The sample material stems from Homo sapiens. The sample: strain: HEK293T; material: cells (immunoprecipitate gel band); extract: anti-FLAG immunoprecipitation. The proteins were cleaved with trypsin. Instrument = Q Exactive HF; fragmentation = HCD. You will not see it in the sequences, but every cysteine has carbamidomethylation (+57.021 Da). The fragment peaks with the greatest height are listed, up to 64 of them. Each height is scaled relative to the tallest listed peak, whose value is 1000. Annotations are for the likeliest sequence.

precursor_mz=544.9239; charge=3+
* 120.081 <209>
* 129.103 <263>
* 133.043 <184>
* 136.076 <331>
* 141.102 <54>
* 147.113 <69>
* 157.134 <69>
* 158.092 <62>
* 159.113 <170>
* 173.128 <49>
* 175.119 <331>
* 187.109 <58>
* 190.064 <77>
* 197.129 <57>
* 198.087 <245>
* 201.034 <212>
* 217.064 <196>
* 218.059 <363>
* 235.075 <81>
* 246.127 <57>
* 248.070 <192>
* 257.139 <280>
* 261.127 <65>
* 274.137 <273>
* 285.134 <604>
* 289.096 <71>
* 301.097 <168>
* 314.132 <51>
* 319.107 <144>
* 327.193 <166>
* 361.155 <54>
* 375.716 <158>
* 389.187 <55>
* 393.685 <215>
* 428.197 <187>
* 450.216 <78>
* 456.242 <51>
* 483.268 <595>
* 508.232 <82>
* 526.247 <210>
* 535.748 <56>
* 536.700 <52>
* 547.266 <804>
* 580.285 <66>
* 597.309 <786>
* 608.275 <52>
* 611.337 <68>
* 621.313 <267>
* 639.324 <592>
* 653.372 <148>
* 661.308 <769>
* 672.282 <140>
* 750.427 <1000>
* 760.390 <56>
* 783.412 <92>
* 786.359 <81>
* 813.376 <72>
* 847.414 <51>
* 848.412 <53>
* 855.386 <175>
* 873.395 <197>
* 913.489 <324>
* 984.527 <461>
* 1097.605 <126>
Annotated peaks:
mz,ion
547.266,y5
597.309,y6-CH4SO
661.308,y6
285.134,b2
483.268,y5-CH4SO
639.324,b6
175.119,y1
257.139,a2
274.137,y5++
621.313,b6-H2O
393.685,b7++
526.247,b5
120.081,F immonium
873.395,b8
217.064,int(M[Oxidation]S-H2O)
428.197,b8-H2O++
855.386,b8-H2O
159.113,int(SV-CO)
783.412,y8-CH4SO
508.232,b5-H2O
235.075,int(M[Oxidation]S)
786.359,b7
450.216,y4
261.127,int(LM[Oxidation])
158.092,y1-NH3
187.109,int(SV)
760.390,y7
848.412,y8 isotope
847.414,y8
ID: HFPGSLM[Oxidation]SVNPGM[Oxidation]AR
Match probability: 99%
Lower-ranked matches: none close
Mods: oxidation on M7 and oxidation on M13
Calculated monoisotopic mass: 1631.7548 Da
Error: -3.0 ppm
Explained intensity: 57%
Bond coverage: 9 of 14
From protein: Phosphatidylserine decarboxylase proenzyme, mitochondrial (PISD, Q9UG56)
Location: 279-293
Observed mass: 1631.750 Da